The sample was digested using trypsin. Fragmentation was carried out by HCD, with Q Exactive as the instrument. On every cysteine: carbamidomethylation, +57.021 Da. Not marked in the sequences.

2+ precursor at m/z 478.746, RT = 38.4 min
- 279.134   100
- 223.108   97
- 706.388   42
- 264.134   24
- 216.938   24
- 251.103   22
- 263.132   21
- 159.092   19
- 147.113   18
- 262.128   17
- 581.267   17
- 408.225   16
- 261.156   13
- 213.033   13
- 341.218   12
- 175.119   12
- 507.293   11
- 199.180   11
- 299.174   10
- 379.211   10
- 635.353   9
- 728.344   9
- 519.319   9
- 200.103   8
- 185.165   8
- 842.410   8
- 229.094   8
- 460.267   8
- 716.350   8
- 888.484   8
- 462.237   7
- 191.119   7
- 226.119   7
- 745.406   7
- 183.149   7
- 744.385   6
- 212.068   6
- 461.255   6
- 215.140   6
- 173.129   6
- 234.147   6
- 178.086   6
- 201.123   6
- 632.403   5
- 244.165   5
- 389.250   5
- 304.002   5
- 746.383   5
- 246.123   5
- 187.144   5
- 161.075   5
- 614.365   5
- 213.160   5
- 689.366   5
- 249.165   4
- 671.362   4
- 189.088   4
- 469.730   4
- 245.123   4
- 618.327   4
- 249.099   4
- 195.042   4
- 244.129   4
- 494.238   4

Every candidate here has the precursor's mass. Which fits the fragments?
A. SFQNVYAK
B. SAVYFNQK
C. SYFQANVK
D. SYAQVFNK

SYAQVFNK, labeled D. Ion types: b and y; matched: 1 for A, 1 for B, 3 for C and 7 for D.

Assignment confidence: 99%
Peak assignments: [(147.113, "y1+ +K"), (261.156, "y2+ +N"), (408.225, "y3+ +F"), (507.293, "y4+ +V"), (635.353, "y5+ +Q"), (706.388, "y6+ +A"), (251.103, "b2+ +SY"), (244.129, "y2-NH3+"), (618.327, "y5-NH3+"), (689.366, "y6-NH3+"), (223.108, "a2+"), (299.174, "AQV internal"), (462.237, "YAQV internal")]